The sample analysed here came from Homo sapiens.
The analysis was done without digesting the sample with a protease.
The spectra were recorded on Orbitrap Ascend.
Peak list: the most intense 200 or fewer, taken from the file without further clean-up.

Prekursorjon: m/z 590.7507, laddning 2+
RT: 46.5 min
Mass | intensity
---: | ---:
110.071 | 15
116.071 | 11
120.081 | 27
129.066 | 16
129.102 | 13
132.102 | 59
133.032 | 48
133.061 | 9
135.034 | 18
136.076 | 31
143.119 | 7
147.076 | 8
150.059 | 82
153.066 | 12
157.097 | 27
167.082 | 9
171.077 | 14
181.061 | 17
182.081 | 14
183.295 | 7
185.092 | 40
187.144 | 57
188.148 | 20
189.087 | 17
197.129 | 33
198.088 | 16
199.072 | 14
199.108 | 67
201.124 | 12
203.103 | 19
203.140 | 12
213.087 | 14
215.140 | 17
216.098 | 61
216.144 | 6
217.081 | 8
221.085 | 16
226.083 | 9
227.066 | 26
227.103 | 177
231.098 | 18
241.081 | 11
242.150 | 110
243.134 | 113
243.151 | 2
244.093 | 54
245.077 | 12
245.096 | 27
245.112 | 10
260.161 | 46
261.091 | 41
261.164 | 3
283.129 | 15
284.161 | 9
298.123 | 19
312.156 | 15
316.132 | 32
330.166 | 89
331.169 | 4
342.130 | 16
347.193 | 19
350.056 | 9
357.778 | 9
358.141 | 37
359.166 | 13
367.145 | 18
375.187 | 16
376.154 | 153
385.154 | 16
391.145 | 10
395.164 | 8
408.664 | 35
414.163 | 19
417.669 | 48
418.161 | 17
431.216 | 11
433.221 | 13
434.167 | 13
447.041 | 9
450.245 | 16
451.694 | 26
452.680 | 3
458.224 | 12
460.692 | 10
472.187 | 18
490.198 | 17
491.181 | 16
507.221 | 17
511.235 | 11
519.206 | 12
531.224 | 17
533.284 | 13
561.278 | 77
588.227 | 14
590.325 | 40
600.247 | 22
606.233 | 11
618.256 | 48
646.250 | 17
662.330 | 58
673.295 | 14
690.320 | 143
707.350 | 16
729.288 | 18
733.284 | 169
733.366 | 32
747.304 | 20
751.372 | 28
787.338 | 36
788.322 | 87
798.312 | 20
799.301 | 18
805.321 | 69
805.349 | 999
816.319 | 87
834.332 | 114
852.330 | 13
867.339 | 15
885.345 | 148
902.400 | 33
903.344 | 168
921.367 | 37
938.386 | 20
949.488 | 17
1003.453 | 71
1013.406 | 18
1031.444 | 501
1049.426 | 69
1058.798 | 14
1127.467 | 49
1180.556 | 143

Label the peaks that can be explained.
imm(F) (120.081), y1 (150.059), int DP-CO (185.092), int PE-CO (199.108), int DP (213.087), int ED-CO (217.081), int ED-H2O (227.066), int PE (227.103), int ED (245.077), y2-H2O (261.091), int EDP (342.130), y3-H2O (358.141), y3 (376.154), b3 (433.221), y4 (491.181), b8-H2O^2 (507.221), a4 (533.284), b4 (561.278), a5 (662.330), b5-NH3 (673.295), b5 (690.320), b6-H2O (787.338), b6-NH3 (788.322), b6 (805.349), b7 (902.400), a8 (1003.453), b8 (1031.444)

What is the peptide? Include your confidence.
  REFQEDPEM | 99%

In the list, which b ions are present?
b3, b4, b5, b6, b7 and b8.

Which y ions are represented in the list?
y1, y3 and y4.

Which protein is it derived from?
Dedicator of cytokinesis protein 8 (DOCK8, Q8NF50), residues 1614 to 1622.